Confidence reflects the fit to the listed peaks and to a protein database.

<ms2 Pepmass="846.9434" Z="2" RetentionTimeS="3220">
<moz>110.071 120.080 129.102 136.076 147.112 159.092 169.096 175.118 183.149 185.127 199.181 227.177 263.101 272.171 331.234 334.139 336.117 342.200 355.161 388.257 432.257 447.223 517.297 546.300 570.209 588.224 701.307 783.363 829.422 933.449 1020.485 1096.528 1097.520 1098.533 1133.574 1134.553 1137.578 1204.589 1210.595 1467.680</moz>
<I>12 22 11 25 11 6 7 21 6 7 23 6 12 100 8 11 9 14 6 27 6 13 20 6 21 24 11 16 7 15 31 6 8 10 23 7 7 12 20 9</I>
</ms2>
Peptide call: IIDFALSNC[Carbamidomethyl]LNSGIR
Conf.: moderate
Next best: IIDFALSNC[Carbamidomethyl]INSGIR (very weak)
The I/L forms fit the peaks equally well.
Measured neutral mass: 1691.872 Da
Matched peaks (best match): 175.118 y1, 432.257 y4, 546.300 y5, 933.449 y8, 1020.485 y9, 1133.574 y10, 1204.589 y11, 227.177 b2, 342.200 b3, 199.181 a2, 334.139 internal DFA, 447.223 internal IDFA, 120.080 imm(F)

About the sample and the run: The proteins underwent trypsin digestion. Tandem mass spectra were obtained on Q Exactive by means of HCD fragmentation.